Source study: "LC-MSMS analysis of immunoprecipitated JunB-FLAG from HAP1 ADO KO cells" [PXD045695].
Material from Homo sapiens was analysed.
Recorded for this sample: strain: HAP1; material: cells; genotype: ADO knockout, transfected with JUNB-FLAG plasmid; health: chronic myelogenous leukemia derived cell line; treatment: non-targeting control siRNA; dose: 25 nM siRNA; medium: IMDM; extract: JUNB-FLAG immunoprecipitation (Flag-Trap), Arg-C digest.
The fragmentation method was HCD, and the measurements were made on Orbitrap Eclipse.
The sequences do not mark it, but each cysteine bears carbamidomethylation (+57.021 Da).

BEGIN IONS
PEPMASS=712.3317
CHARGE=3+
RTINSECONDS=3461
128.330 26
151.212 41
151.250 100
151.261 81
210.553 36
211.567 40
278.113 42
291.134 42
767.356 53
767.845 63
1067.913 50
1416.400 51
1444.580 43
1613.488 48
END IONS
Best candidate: YNPNLNTWEHVCSLMTR (prob. 60%)
Explained peaks: b2 = 278.11 | y6 = 767.36